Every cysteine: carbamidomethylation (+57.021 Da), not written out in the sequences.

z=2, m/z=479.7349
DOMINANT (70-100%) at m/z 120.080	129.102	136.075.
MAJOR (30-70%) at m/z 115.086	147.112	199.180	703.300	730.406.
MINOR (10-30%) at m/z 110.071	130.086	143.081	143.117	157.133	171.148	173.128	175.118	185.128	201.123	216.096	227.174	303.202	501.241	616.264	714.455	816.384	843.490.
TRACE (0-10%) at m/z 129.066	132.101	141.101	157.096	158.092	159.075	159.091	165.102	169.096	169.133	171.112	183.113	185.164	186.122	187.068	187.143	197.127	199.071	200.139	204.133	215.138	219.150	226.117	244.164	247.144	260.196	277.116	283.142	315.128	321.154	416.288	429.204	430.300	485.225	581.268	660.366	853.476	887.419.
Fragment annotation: y1 175.118 | y3 501.241 | y4 616.264 | y5 703.300 | y6 816.384 | y7 887.419 | b2 143.081 | y1-NH3 158.092 | y2-NH3 321.154 | a2 115.086 | Imm-Y 136.075
Top candidate: AALSDYYR
Probability: 99%
Alternative assignments: none
Molecular formula: C43H63N11O14 | Precursor error: -0.4 ppm | Explained intensity: 28% | Cleavages seen: 6 of 7 | Measured neutral mass: 957.455 Da | Stretches of unproven order: none

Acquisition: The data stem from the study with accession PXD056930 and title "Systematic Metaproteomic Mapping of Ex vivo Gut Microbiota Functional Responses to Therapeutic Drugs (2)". The protease here was trypsin. Acquired on Orbitrap Exploris 480 with HCD.